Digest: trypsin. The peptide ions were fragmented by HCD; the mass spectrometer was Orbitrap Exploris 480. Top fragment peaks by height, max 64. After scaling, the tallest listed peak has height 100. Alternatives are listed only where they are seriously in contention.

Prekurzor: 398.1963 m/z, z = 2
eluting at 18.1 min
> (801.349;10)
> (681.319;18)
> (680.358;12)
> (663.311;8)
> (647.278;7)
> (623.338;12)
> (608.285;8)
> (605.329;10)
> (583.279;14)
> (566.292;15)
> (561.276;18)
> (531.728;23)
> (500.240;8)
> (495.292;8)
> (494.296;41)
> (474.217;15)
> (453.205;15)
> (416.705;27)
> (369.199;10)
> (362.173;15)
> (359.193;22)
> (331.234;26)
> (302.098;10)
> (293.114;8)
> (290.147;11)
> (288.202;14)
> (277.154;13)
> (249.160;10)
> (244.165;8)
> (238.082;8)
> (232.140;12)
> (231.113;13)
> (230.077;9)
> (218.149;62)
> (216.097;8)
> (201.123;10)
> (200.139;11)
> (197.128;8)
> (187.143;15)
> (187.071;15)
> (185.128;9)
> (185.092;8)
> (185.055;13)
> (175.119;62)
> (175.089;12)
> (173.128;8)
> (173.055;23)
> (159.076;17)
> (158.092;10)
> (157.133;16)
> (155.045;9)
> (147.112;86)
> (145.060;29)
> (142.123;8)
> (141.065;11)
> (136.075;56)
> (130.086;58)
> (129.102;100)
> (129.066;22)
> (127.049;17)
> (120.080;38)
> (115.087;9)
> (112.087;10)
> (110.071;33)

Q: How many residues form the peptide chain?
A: 7 residues in total.

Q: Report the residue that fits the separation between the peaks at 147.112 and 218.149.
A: The interval measures 71.037 and matches alanine (A), residue mass 71.037.

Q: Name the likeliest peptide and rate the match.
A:
1. DGEYLAK (confident, 99%)

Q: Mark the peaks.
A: 129.102 (y1-18), 130.086 (y1-17), 136.075 (imm(Y)), 145.060 (a2), 147.112 (y1), 155.045 (b2-18), 173.055 (b2), 200.139 (y2-18), 201.123 (y2-17), 218.149 (y2), 302.098 (b3), 331.234 (y3), 494.296 (y4), 605.329 (y5-18), 623.338 (y5), 680.358 (y6)

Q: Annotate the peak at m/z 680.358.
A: The signal at m/z 680.358 is annotated y6: the last 6 residues (GEYLAK), charge 1+.

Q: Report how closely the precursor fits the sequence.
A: Calculated m/z 398.1978 implies an error of -3.8 ppm.